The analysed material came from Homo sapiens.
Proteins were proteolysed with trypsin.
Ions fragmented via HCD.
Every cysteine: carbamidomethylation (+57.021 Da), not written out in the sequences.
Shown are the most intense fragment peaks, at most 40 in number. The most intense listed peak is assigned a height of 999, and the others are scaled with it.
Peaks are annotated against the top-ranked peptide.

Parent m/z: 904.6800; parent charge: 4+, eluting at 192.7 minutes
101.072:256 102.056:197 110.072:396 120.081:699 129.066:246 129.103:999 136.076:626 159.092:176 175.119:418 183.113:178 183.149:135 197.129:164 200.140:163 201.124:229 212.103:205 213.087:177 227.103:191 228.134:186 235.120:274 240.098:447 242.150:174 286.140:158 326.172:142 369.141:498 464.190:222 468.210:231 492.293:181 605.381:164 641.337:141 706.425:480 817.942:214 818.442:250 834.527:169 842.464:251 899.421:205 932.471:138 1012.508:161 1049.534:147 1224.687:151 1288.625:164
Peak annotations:
175.119 → y(1) +R
492.293 → y(4) +FVA
605.381 → y(5) +L
706.425 → y(6) +T
834.527 → y(7) +K
1224.687 → y(11)
817.942 → y(15)^2
932.471 → y(17)^2 +ND
1049.534 → y(19)^2 +PH
240.098 → b(2)-18
369.141 → b(3)-18
468.210 → b(4)-18
102.056 → a(1)
212.103 → internal PN
213.087 → internal DP
235.120 → internal PH
464.190 → internal DPHN
101.072 → imm(Q)
110.072 → imm(H)
120.081 → imm(F)
159.092 → imm(W)
818.442 → y(15)^2+i
Proposed peptide: Q[+0.9840]QEVETELKMWDPHNDPNAQGDAFKTLFVAR
Confidence: likely
Other possibilities: QQ[+0.9840]EVETELKMWDPHNDPNAQGDAFKTLFVAR (unlikely); QQEVETELKMWDPHNDPNAQGDAFKTLFVAR isolated at M+1 (unlikely)
Observed mass: 3614.691 Da